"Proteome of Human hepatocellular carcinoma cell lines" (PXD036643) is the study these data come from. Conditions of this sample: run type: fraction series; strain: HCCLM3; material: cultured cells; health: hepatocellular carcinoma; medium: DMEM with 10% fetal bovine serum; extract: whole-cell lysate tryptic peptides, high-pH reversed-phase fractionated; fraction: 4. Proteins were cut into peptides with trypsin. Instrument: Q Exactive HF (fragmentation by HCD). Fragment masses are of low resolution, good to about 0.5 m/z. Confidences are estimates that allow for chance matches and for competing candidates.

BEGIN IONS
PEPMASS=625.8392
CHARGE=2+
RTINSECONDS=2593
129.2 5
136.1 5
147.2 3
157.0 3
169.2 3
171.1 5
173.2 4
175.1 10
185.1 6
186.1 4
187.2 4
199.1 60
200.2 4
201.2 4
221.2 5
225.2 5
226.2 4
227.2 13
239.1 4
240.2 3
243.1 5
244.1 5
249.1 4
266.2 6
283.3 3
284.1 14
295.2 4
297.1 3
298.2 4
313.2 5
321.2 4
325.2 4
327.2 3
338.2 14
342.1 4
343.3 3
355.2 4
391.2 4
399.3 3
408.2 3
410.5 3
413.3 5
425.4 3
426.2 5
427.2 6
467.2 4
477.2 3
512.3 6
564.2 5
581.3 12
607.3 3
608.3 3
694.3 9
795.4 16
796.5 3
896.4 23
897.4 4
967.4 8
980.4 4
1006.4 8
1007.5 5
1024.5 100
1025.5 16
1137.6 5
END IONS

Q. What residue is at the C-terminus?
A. P = proline.

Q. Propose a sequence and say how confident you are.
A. ILADLNQQAPAP (very high)

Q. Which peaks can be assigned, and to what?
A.
ion	m/z
y2-H2O	169.2
y2	187.2
a2	199.1
b2	227.2
y3-H2O	266.2
y3	284.1
b3	298.2
y4-NH3	338.2
y4	355.2
b4	413.3
b8	896.4
b8 iso1	897.4
b9	967.4
y10-H2O	1006.4
y10	1024.5
y10 iso1	1025.5
y11	1137.6

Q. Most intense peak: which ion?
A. m/z 1024.5 is due to y10, that is, the last 10 residues (ADLNQQAPAP), charge 1+.